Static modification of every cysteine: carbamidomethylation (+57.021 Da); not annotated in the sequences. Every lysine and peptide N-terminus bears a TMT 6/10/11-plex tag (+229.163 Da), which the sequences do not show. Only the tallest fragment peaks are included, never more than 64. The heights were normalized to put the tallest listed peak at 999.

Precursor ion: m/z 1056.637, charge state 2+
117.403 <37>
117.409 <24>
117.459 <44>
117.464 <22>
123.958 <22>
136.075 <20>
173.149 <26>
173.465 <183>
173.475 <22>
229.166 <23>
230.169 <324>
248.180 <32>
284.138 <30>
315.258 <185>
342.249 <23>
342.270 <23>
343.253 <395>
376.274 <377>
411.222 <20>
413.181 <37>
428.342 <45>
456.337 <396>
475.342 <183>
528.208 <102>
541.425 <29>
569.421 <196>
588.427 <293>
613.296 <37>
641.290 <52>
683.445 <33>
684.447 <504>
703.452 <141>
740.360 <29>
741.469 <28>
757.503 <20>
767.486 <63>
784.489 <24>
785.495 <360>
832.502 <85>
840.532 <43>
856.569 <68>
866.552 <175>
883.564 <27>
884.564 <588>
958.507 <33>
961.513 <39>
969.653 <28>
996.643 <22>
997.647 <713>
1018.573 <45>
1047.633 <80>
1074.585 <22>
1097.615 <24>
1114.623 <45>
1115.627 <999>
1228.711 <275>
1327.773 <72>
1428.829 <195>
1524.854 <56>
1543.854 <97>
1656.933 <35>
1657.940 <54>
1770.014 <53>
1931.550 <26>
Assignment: IIIDTVLPWEDIVK 99%
Modified residues: only the fixed ones
Chemical formula: C95[13C]8H168N18[15N]2O26
Matched intensity: 89%
Bond coverage: 13 of 13
Source protein: Quinone oxidoreductase-like protein (CTHT_0051430, G0SDD8)
Observed mass: 2111.259 Da
Order taken from the database: none
Fragment matches:
230.17: tag ion
284.14: PW internal
315.26: a1
343.25: b1
376.27: y1
413.18: PWE internal
428.34: a2
456.34: b2
475.34: y2
528.21: PWED internal
541.43: a3
569.42: b3
588.43: y3
641.29: PWEDI internal
684.45: b4
703.45: y4
740.36: PWEDIV internal
757.50: a5
767.49: b5-18
785.50: b5
832.50: y5
856.57: a6
866.55: b6-18
884.56: b6
969.65: a7
997.65: b7
1018.57: y6
1047.63: parent-18^2
1097.62: y7-18
1115.63: y7
1228.71: y8
1327.77: y9
1428.83: y10
1524.85: b11
1543.85: y11
1656.93: y12
1657.94: y12 isotope
1770.01: y13

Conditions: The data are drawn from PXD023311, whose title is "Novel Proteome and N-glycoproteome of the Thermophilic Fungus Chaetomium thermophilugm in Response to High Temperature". The sample is from Thermochaetoides thermophila. Conditions of this sample: strain: CGMCC 3.17990; material: mycelium; medium: CCM medium; time: 3 days growth; temperature: 30, 50 and 55 °C mixed in one TMT set; fraction: 9. Protease used: trypsin. Setup: Q Exactive Plus, HCD.